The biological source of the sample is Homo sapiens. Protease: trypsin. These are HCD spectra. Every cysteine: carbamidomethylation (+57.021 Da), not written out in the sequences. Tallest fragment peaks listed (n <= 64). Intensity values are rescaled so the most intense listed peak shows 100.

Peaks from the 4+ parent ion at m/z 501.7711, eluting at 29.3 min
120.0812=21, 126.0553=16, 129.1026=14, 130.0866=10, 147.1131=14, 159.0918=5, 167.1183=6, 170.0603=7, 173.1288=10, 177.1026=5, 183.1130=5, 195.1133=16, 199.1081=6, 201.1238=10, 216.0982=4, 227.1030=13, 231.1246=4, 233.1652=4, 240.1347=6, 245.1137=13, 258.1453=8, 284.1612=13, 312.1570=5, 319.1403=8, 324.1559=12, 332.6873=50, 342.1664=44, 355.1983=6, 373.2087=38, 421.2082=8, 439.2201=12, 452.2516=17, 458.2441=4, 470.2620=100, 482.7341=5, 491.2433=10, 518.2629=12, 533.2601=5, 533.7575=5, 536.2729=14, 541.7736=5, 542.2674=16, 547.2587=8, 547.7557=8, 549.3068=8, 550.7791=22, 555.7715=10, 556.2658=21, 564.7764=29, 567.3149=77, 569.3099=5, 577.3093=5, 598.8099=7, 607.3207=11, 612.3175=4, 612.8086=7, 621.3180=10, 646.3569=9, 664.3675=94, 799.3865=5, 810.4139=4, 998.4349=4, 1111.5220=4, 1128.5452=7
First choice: LSEKHSQNGFIVPPPPEK
Conf.: 99%
Modified residues: none | Calculated mass: 2003.0476 Da | Backbone bonds with an ion: 10 of 17 | Protein match: Sorting nexin-1 (SNX1, Q13596) | Taxon: Homo sapiens | Measured neutral mass: 2003.055 Da
Annotated peaks: 470.26: y4, 664.37: y6, 567.31: y5, 332.69: y6^2+, 373.21: y3, 564.78: b10^2+, 120.08: Imm-F, 556.27: b10-NH3^2+, 452.25: y4-H2O, 195.11: internal PP, 129.10: y1-H2O, 147.11: y1, 284.16: y5^2+, 227.10: internal PE, 324.16: internal PPE, 518.26: internal PPPPE, 621.32: b11^2+, 173.13: a2, 491.24: b9^2+, 555.77: b10-H2O^2+, 130.09: y1-NH3, 201.12: b2, 646.36: y6-H2O, 319.14: internal NGF, 549.31: y5-H2O, 421.21: internal PPPE, 258.15: y2-H2O, 612.81: b11-NH3^2+, 1128.55: b10, 355.20: y3-H2O, 199.11: internal PE-CO, 167.12: internal PP-CO, 577.31: b5-H2O, 312.16: b3-H2O, 482.73: b9-NH3^2+, 183.11: b2-H2O, 612.32: b11-H2O^2+, 216.10: internal SQ, 1111.52: b10-NH3, 810.41: b7